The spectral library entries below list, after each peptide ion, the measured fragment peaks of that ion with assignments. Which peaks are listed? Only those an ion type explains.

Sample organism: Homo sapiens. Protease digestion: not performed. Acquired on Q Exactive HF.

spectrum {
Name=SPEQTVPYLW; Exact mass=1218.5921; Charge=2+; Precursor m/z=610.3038
#mz	I(rel)	Annotation
86.097	100	Imm-L/I
101.072	5	Imm-Q
102.056	5	Imm-E
136.076	13	Imm-Y
159.092	20	Imm-W
205.098	61	y1
318.182	21	y2
355.162	16	int PEQ
374.208	9	int PYL
442.194	8	b4
525.231	13	b5-H2O
543.243	6	b5
578.298	9	y4
624.300	31	b6-H2O
642.309	27	b6
884.415	4	b8-H2O
902.421	16	b8
}
Probability: 99%

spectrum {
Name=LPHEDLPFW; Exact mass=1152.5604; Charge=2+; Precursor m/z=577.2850
#mz	I(rel)	Annotation
86.097	100	Imm-L/I
110.072	13	Imm-H
120.081	63	Imm-F
159.092	37	Imm-W
183.150	9	a2
205.098	74	y1
211.144	14	b2
352.165	14	y2
358.213	29	int LPF
382.136	11	int HED
449.219	10	y3
479.189	12	int PHED
495.220	14	int HEDL
564.277	8	a5
574.262	15	b5-H2O
592.273	41	b5
677.365	17	a6
705.358	67	b6
774.415	15	a7
802.414	20	b7
921.480	22	a8
949.475	36	b8
}
Probability: 99%

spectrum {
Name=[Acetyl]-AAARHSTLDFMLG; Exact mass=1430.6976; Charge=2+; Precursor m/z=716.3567
#mz	I(rel)	Annotation
110.072	8	Imm-H
120.081	26	Imm-F
171.113	5	y2-H2O
185.092	3	b2
187.145	2	int TL-CO
189.124	5	y2
215.140	3	int TL
850.454	3	b8
965.479	100	b9
1084.556	29	a10
1112.551	72	b10
1243.589	27	b11
1356.682	4	b12
}
Probability: 99%

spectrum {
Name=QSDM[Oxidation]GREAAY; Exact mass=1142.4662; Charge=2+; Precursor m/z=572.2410
#mz	I(rel)	Annotation
84.045	23	Imm-E-H2O
101.072	17	a1
136.076	55	Imm-Y
182.082	100	y1
188.103	9	a2
198.088	10	b2-H2O
199.072	6	b2-NH3
216.098	13	b2
253.118	25	y2
313.114	7	b3-H2O
402.153	26	b7-NH3(2+)
481.704	16	b9(2+)
666.322	46	y6
749.357	9	y7-CH4SO
803.303	16	b7-NH3
813.357	15	y7
864.383	20	y8-CH4SO
873.355	28	b8-H2O
874.335	52	b8-NH3
891.357	10	b8
928.380	14	y8
944.388	33	b9-H2O
945.375	54	b9-NH3
1015.410	9	y9
}
Probability: 99%

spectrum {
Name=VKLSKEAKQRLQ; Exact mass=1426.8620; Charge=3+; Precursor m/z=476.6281
#mz	I(rel)	Annotation
147.077	2	y1
216.135	1	int SK
228.171	2	b2
270.182	1	b5-NH3(2+)
416.262	1	y3
458.262	2	int LSKE
592.345	2	y10-NH3(2+)
672.417	2	y5
743.453	10	y6
872.494	5	y7
1000.590	4	y8
1087.626	27	y9
1200.707	100	y10
1311.779	9	y11-NH3
1328.802	50	y11
1427.871	33	precursor
}
Probability: 99%